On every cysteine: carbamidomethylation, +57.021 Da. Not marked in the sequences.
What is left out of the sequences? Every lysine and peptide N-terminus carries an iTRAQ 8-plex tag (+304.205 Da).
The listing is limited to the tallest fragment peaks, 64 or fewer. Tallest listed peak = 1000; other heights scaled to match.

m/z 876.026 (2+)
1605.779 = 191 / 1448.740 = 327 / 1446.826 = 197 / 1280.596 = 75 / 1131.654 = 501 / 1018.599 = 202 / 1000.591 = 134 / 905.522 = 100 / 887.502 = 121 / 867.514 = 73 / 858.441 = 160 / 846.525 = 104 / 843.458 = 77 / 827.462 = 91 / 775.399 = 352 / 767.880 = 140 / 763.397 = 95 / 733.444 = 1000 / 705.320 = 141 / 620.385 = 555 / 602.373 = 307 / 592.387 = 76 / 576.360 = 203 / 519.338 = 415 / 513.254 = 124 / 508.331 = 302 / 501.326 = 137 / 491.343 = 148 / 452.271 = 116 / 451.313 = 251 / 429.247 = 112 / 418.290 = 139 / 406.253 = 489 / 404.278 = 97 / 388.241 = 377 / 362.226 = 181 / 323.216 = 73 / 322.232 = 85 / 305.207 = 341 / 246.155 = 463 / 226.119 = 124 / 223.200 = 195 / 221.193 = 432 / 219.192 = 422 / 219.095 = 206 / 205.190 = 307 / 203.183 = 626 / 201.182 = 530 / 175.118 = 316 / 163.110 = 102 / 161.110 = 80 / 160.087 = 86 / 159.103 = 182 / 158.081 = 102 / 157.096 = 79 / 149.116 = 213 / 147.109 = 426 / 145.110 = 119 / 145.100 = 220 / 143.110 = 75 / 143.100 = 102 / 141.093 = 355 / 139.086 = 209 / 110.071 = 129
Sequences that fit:
- TLTPSTLPQGK | 50%
- TLTPSTIPQGK | 50%
Neutral mass: 1750.037 Da
Labelled peaks for the first candidate: 305.207 is intact tag; 406.253 is b1; 451.313 is y1; 491.343 is a2; 501.326 is b2-H2O; 508.331 is y2; 519.338 is b2; 592.387 is a3; 602.373 is b3-H2O; 620.385 is b3; 733.444 is y4; 846.525 is y5; 867.514 is prec-NH3²⁺; 887.502 is b6-H2O; 905.522 is b6; 1000.591 is b7-H2O; 1018.599 is b7; 1131.654 is y8

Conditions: The material is from Penaeus vannamei. Experimental condition: material: hepatopancreas; treatment: white spot syndrome virus infection; time: 12 h post infection. Digestion enzyme: trypsin. MS instrument: Q Exactive HF.